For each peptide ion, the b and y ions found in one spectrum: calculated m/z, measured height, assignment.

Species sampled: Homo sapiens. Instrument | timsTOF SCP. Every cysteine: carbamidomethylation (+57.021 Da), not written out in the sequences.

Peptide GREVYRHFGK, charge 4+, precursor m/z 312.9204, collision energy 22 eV
214.130 / 56% b2+
303.156 / 62% b5++
322.685 / 100% y5++
343.172 / 90% b3+
351.203 / 41% y3+
381.206 / 76% b6++
404.217 / 60% y6++
442.241 / 42% b4+
449.736 / 80% b7++
488.262 / 53% y4+
523.270 / 58% b8++
551.781 / 43% b9++
605.304 / 40% b5+
644.363 / 31% y5+
761.405 / 50% b6+
807.426 / 49% y6+

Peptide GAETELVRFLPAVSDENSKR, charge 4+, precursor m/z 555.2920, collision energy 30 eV
359.156 / 41% b4+
374.683 / 60% y6++
390.246 / 76% y3+
418.199 / 69% y7++
428.730 / 96% b8++
467.733 / 85% y8++
503.252 / 72% y9++
504.289 / 35% y4+
551.778 / 100% y10++
633.331 / 92% y5+
748.358 / 48% y6+
835.390 / 89% y7+
856.452 / 26% b8+
934.459 / 44% y8+
1005.496 / 36% y9+
1102.549 / 55% y10+

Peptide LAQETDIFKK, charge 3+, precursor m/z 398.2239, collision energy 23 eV
275.208 / 82% y2+
313.187 / 90% b3+
422.276 / 100% y3+
650.387 / 49% y5+
751.435 / 83% y6+
880.477 / 13% y7+

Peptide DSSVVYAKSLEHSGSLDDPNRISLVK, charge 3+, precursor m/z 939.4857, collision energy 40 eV
246.181 / 57% y2+
290.098 / 57% b3+
389.167 / 100% b4+
463.793 / 57% y8++
488.235 / 38% b5+
521.306 / 56% y9++
635.362 / 57% y11++
651.298 / 51% b6+
707.388 / 56% y13++
715.482 / 31% y6+
722.336 / 58% b7+
750.904 / 57% y14++
819.434 / 46% y15++
883.955 / 6% y16++
926.578 / 6% y8+
940.497 / 44% y17++
984.013 / 71% y18++
1083.579 / 62% y20++
1214.645 / 61% y22++

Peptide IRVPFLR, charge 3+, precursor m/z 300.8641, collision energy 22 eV
270.192 / 100% b2+
288.203 / 89% y2+
369.261 / 55% b3+
394.250 / 84% y6++
435.271 / 57% y3+
532.324 / 37% y4+
613.382 / 61% b5+
631.393 / 47% y5+

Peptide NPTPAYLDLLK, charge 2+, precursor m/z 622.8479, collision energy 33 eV
313.151 / 72% b3+
488.308 / 100% y4+
601.392 / 48% y5+
644.304 / 56% b6+
764.455 / 75% y6+
835.492 / 77% y7+
872.415 / 23% b8+
932.545 / 79% y8+
985.499 / 62% b9+
1033.593 / 73% y9+

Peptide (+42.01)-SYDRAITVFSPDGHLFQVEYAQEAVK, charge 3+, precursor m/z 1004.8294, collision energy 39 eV
781.404 / 71% y13++
808.420 / 69% y7+
809.915 / 52% y14++
851.415 / 71% b15++
915.955 / 100% y16++
924.949 / 96% b16++
937.463 / 43% y8+
1036.531 / 47% y9+
1095.547 / 35% b9+
1103.034 / 59% b19++
1311.658 / 34% y11+
1451.680 / 6% b13+

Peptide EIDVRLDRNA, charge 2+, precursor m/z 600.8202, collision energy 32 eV
358.161 / 100% b3+
360.199 / 61% y3+
475.226 / 59% y4+
588.310 / 95% y5+
726.414 / 70% b6+
841.441 / 17% b7+

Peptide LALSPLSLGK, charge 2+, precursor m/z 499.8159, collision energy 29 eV
317.218 / 62% y3+
404.250 / 62% y4+
517.334 / 54% y5+
595.381 / 25% b6+
614.387 / 100% y6+
682.413 / 21% b7+
701.419 / 89% y7+
814.503 / 52% y8+
885.540 / 69% y9+

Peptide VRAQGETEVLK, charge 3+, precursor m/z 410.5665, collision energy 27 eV
256.177 / 71% b2+
327.214 / 92% b3+
359.265 / 71% y3+
452.243 / 100% y8++
488.308 / 72% y4+
512.294 / 99% b5+
589.356 / 61% y5+
641.337 / 36% b6+
775.420 / 69% y7+

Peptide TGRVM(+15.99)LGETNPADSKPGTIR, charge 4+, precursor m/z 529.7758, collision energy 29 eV
272.166 / 48% y5++
281.144 / 41% b5++
315.178 / 43% b3+
337.686 / 36% b6++
366.197 / 57% b7++
379.730 / 35% y7++
389.251 / 35% y3+
414.246 / 36% b4+
430.718 / 59% b8++
437.243 / 26% y8++
446.272 / 28% y4+
472.762 / 71% y9++
481.242 / 47% b9++
521.288 / 97% y10++
538.264 / 40% b10++
543.325 / 100% y5+
561.281 / 82% b5+
578.309 / 35% y11++
622.309 / 32% b12++
628.833 / 49% y12++
671.420 / 15% y6+
674.365 / 38% b6+
693.355 / 29% y13++
721.865 / 31% y14++
731.387 / 45% b7+
758.452 / 28% y7+
778.407 / 27% y15++
787.386 / 33% b15++
860.429 / 29% b8+
873.479 / 46% y8+
944.516 / 53% y9+
961.477 / 31% b9+
1041.569 / 40% y10+
1075.520 / 7% b10+
1155.612 / 11% y11+

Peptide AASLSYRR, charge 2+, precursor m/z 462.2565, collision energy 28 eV
230.114 / 45% b3+
331.220 / 8% y2+
343.198 / 38% b4+
494.283 / 100% y3+
581.315 / 39% y4+
694.399 / 34% y5+
749.394 / 35% b7+
781.432 / 40% y6+
852.469 / 24% y7+

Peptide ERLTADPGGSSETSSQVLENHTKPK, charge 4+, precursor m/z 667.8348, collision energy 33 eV
305.687 / 65% y5++
372.261 / 16% y3+
392.203 / 63% b7++
420.714 / 25% b8++
449.225 / 18% b9++
473.308 / 32% y4+
483.772 / 34% y8++
500.283 / 40% b4+
536.257 / 46% b11++
571.320 / 41% b5+
610.367 / 36% y5+
640.852 / 23% y11++
684.367 / 36% y12++
686.347 / 100% b6+
734.891 / 63% y13++
783.400 / 21% b7+
799.413 / 51% y14++
840.421 / 28% b8+
842.929 / 53% y15++
851.898 / 50% b17++
853.453 / 14% y7+
886.445 / 43% y16++
897.442 / 27% b9+
914.955 / 43% y17++
943.466 / 42% y18++
966.537 / 38% y8+
984.474 / 28% b10+
1065.605 / 23% y9+

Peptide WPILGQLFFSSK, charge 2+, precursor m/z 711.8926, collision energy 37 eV
284.139 / 92% b2+
321.177 / 45% y3+
397.223 / 100% b3+
695.388 / 56% b6+
728.398 / 59% y6+
808.472 / 56% b7+
913.478 / 67% y8+
1026.562 / 62% y9+